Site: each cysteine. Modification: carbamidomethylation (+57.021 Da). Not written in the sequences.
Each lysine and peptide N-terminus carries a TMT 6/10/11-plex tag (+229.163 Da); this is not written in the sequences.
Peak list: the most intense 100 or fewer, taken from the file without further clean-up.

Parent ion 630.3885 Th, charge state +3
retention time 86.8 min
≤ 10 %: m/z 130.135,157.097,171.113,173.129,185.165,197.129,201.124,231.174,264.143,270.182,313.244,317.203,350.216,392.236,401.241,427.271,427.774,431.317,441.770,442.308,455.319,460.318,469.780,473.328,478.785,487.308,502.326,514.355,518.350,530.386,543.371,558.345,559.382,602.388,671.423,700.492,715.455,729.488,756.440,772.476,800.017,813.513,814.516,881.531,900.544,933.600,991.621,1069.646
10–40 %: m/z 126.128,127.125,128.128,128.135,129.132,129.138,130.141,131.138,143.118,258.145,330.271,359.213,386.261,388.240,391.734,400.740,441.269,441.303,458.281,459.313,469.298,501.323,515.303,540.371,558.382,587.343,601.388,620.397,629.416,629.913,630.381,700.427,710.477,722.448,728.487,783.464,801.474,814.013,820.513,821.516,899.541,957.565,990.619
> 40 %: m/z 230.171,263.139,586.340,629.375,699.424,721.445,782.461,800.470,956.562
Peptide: EVGALTVGIVTKPF (99%)
Formula: C83[13C]8H151N17[15N]2O23; Backbone bonds with an ion: 12 of 13; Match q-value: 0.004; Protein: Cell division protein FtsZ (ftsZ, O85785); Protein positions: 149-162; Termini: one end was not made by the enzyme; Order not fixed by the main ion series: P13-F14
Ion assignments: tag reporter at 126.13, tag reporter at 127.13, tag reporter at 128.13, tag reporter at 128.14, tag reporter at 129.13, tag reporter at 129.14, tag reporter at 130.14, tag reporter at 130.14, tag reporter at 131.14, int(GI-CO) at 143.12, int(VG) at 157.10, int(GI) at 171.11, int(TV-CO) at 173.13, int(TV) at 201.12, whole tag at 230.17, whole tag M+1 at 231.17, int(TVG) at 258.15, y2 at 263.14, y2 M+1 at 264.14, int(VGI) at 270.18, b1 at 359.21, int(TK-CO) at 431.32, int(TK-H2O) at 441.30, int(TK-H2O) M+1 at 442.31, int(KP) at 455.32, b2 at 458.28, int(TK) at 459.31, int(TK) M+1 at 460.32, a3 at 487.31, b3 at 515.30, int(VTK-H2O) at 540.37, a4 at 558.35, int(VTK) at 558.38, int(VTK) M+1 at 559.38, b4 at 586.34, b4 M+1 at 587.34, y3-H2O at 602.39, y3 at 620.40, precursor(3+) at 630.38, a5 at 671.42, b5 at 699.42, b5 M+1 at 700.43, y4 at 721.45, y4 M+1 at 722.45, a6 at 772.48, b6-H2O at 782.46, b6-H2O M+1 at 783.46, b6 at 800.47, b6 M+1 at 801.47, b12(2+) at 814.01, b12(2+) M+1 at 814.52, y5 at 820.51, y5 M+1 at 821.52, b7-H2O at 881.53, b7 at 899.54, b7 M+1 at 900.54, y6 at 933.60, b8 at 956.56, b8 M+1 at 957.57, y7 at 990.62, y7 M+1 at 991.62, b9 at 1069.65

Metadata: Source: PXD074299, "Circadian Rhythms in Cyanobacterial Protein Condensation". The material is from Synechococcus elongatus PCC 7942 = FACHB-805. Sample conditions: strain: PCC 7942; time: dusk; extract: soluble supernatant fraction. The proteins were cleaved with trypsin. Instrument: Orbitrap Fusion Lumos; fragmentation: HCD.